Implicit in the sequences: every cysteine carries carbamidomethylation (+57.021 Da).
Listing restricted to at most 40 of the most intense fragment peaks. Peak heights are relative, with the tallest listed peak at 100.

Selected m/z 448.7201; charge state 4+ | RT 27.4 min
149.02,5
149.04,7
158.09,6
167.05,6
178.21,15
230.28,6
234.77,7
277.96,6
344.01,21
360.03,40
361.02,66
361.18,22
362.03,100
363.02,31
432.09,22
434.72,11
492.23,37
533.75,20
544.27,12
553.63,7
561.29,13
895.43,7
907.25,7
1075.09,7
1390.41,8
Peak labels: y(5) = 561.29 | b(6)^2+ = 361.18 | b(7)^2+ = 434.72 | b(8)^2+ = 492.23 | y(5)-NH3 = 544.27 | b(9)-H2O^2+ = 533.75
ID: GRPHLCFDTFNATQK
ID confidence: 90%
Formula: C78H118N24O23S
Monoisotopic mass: 1790.8522 Da
Mass error: -0.5 ppm
Share of listed intensity explained: 24%
Cleavages seen: 4 of 14
Protein match: Zinc-dependent alcohol dehydrogenase AdhE2 (adhE2, I7GBX4)
Observed mass: 1790.851 Da

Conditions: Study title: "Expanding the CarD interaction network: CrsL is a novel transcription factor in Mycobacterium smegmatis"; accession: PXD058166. The sample is from Mycolicibacterium smegmatis. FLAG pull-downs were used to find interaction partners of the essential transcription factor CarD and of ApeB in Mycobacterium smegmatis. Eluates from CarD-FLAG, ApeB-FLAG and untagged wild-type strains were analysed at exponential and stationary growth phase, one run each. Experimental condition: material: cells; genotype: wild type (untagged); time: stationary phase (24 h); medium: Middlebrook 7H9 with 0.2% glycerol and 0.05% Tween 80; extract: anti-FLAG immunoprecipitation eluate. The proteins were cleaved with trypsin. Recorded with HCD fragmentation (instrument: Orbitrap Fusion Lumos).